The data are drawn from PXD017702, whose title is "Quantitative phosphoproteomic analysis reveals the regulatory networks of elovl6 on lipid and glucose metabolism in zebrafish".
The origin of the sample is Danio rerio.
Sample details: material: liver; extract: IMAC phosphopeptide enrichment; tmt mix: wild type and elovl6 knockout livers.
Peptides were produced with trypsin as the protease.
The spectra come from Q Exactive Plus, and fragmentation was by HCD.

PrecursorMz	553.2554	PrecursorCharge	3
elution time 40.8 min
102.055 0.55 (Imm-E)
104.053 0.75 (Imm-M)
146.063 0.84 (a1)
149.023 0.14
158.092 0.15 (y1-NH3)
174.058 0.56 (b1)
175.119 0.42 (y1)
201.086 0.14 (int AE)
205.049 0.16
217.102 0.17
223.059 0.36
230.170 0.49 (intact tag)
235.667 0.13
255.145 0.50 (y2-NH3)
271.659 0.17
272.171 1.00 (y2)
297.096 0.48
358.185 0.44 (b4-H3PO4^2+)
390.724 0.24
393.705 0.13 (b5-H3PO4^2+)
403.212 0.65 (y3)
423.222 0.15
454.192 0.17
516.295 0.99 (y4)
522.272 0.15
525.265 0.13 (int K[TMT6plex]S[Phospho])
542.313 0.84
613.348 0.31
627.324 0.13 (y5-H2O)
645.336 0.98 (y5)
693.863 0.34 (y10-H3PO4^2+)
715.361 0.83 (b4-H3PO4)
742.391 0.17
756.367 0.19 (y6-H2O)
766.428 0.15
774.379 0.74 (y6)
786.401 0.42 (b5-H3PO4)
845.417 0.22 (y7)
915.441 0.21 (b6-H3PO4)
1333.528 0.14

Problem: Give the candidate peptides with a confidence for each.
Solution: [Acetyl]-MK[TMT6plex]S[Phospho]DAEELMPR, near certain, 99%

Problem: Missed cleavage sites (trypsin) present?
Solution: 1: after K2.